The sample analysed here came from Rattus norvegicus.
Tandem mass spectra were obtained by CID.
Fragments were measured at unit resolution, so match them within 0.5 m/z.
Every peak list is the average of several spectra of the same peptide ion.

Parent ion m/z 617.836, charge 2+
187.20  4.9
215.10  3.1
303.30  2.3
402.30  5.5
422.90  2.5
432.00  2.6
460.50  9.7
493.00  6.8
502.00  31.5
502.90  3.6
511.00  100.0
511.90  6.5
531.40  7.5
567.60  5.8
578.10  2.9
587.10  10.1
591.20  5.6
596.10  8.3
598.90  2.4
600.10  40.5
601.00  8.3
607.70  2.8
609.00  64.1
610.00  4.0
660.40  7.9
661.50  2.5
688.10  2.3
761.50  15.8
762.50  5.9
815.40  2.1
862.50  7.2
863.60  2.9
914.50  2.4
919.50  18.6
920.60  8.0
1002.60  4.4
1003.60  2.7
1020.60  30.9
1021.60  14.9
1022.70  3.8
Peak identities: 303.30 y_2 +KR, 402.30 y_3 +V, 531.40 y_4 +E, 660.40 y_5 +E, 761.50 y_6 +T, 862.50 y_7 +T, 432.00 y_7++, 919.50 y_8 +G, 460.50 y_8++, 1020.60 y_9 +T, 511.00 y_9++, 215.10 b_2 +TL, 1002.60 y_9-H2O, 502.00 y_9-H2O++, 815.40 b_8-H2O, 914.50 b_9-H2O, 187.20 a_2, 609.00 parent-H2O++, 661.50 y_5 isotope, 762.50 y_6 isotope, 863.60 y_7 isotope, 920.60 y_8 isotope, 1021.60 y_9 isotope
Candidates, best first:
1. TLTGTTEEVKR [99%]
Modified residues: none
Elemental formula: C51H91N15O20
Theoretical neutral mass: 1233.6565 Da
Explained intensity: 75%